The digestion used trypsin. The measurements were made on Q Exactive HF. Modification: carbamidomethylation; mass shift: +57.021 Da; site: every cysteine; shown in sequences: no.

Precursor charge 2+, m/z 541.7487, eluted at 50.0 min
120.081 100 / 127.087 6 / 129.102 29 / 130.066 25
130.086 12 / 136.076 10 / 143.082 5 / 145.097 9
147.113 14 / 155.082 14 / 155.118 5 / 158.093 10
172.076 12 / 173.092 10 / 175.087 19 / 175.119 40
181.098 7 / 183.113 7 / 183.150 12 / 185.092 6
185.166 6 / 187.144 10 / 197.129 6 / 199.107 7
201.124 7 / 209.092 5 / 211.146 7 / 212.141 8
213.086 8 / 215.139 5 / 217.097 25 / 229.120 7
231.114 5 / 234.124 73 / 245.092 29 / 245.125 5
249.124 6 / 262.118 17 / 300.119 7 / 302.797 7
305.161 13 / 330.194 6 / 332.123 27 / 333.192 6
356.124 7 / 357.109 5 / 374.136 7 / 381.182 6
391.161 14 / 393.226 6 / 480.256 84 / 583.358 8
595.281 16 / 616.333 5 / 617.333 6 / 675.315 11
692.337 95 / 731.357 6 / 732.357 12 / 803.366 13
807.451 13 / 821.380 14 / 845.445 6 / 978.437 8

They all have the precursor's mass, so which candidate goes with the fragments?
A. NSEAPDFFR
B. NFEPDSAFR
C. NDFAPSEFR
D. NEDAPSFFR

The answer is B, NFEPDSAFR.

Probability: 99%
Peak annotations:
m/z 120.081: immonium F
m/z 692.337: y6+
m/z 480.256: y4+
m/z 234.124: a2+
m/z 175.119: y1+
m/z 245.092: b2-NH3+
m/z 262.118: b2+
m/z 595.281: y5+
m/z 821.380: y7+
m/z 391.161: b3+
m/z 305.161: y2-NH3+
m/z 803.366: y7-H2O+
m/z 675.315: y6-NH3+
m/z 158.093: y1-NH3+
m/z 213.086: int(PD)
m/z 300.119: int(PDS)
m/z 374.136: b3-NH3+
m/z 185.092: int(PD-CO)
m/z 393.226: y3+